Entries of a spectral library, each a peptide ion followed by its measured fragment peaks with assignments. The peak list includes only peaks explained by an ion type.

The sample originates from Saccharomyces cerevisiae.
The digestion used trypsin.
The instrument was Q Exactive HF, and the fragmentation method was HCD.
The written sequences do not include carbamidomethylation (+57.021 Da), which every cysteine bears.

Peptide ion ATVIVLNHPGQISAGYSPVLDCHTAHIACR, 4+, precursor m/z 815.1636
254.149, 100 = b3-H2O
775.373, 52 = y13^2+
1205.579, 44 = y22^2+
828.413, 38 = y7
406.185, 36 = y3
272.159, 34 = b3
1240.528, 33 = y10
727.365, 33 = y6
656.330, 30 = y5
1125.504, 29 = y9
1549.734, 25 = y13
965.468, 25 = y8
385.244, 25 = b4
818.887, 24 = y14^2+
1008.461, 24 = y18^2+ M+1
563.256, 24 = y9^2+
1353.613, 22 = y11
283.139, 21 = internal PGQ
519.271, 19 = y4
928.931, 19 = y16^2+
996.493, 19 = y27^3+ M+1
1007.962, 18 = y18^2+
677.309, 17 = y11^2+
958.465, 17 = y26^3+
252.108, 15 = internal NH
925.783, 15 = y25^3+ M+1
365.192, 14 = internal LNH
357.249, 12 = a4
1197.056, 12 = y22-NH3^2+
1130.629, 12 = b11
620.765, 11 = y10^2+
964.952, 11 = y17^2+ M+1
464.260, 11 = internal VLNH
425.238, 10 = internal PVLD
1636.765, 10 = y14
483.244, 9 = y8^2+
1157.544, 9 = y21^2+ M+1
964.451, 8 = y17^2+
335.147, 8 = y2
389.158, 7 = y3-NH3
396.224, 7 = internal PGQI
996.159, 7 = y27^3+
235.118, 7 = internal HP
466.302, 6 = b5-H2O
224.114, 6 = internal NH-CO
1064.499, 6 = y19^2+
925.445, 6 = y25^3+
1196.572, 6 = y22-H2O^2+
484.314, 6 = b5
1157.040, 6 = y21^2+
367.233, 6 = b4-H2O
P(correct): 99%

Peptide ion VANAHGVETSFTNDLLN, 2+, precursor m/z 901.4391
331.124, 100 = internal TND
1443.649, 60 = b14
649.344, 59 = b7
778.385, 58 = b8
246.144, 55 = y2
133.061, 51 = y1
948.447, 45 = b10-H2O
1095.520, 42 = b11-H2O
966.462, 42 = b10
550.273, 41 = b6
229.118, 40 = y2-NH3
722.324, 36 = b14^2+
879.432, 35 = b9
478.190, 33 = internal FTND
493.250, 30 = b5
1113.530, 29 = b11
343.162, 28 = internal NDL
861.425, 27 = b9-H2O
171.112, 26 = b2
465.256, 25 = a5
713.823, 21 = b14-H2O^2+ M+1
342.203, 20 = y3-NH3
713.323, 18 = b14-H2O^2+
1196.572, 18 = b12-H2O
1085.539, 17 = a11
143.118, 16 = a2
1556.731, 16 = b15
598.789, 14 = b12-H2O^2+
474.730, 13 = b10-H2O^2+
444.209, 12 = internal TNDL
1214.580, 12 = b12
608.293, 12 = b12^2+ M+1
285.155, 10 = b3
835.413, 10 = b16^2+
607.796, 10 = b12^2+
286.140, 8 = internal GVE
P(correct): 99%